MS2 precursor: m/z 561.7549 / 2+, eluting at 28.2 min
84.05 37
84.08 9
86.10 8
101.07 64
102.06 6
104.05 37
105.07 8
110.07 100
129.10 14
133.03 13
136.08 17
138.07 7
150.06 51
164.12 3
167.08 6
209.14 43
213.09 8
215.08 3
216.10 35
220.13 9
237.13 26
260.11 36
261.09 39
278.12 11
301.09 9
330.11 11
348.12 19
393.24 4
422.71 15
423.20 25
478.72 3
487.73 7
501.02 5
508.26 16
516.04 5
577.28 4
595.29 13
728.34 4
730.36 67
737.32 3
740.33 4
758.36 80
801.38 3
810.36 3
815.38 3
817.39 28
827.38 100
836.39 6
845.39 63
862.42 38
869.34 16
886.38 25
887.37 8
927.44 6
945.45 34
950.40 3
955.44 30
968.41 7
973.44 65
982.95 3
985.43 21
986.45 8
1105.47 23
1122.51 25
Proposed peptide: HVRDSYSQM (0.99)
Molecular formula: C46H71N15O16S
Calculated mass: 1121.4924 Da
Precursor mass error: +2.5 ppm
Share of listed intensity explained: 81%
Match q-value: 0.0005
From protein: Probable phospholipid-transporting ATPase IIB (ATP9B, O43861)
Position in protein: 501-509
Protein's organism: Homo sapiens
Precursor neutral mass: 1121.495 Da
Fragment ions: 84.05: imm. Q-17, 101.07: imm. Q, 104.05: imm. M, 110.07: imm. H, 136.08: imm. Y, 150.06: y1, 209.14: a2, 216.10: int SQ, 237.13: b2, 260.11: y2-18, 261.09: y2-17, 278.12: y2, 348.12: y3-17, 393.24: b3, 423.20: b7^2+, 508.26: b4, 577.28: b5-18, 595.29: b5, 730.36: a6, 758.36: b6, 817.39: a7, 827.38: b7-18, 845.39: b7, 869.34: y7-17, 886.38: y7, 945.45: a8, 955.44: b8-18, 968.41: y8-17, 973.44: b8, 985.43: y8, 1122.51: prec

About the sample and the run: The sample analysed here came from Homo sapiens. Sample conditions: extract: MHC class I immunoprecipitated peptides. Protease digestion: not performed. The data come from orbitrap.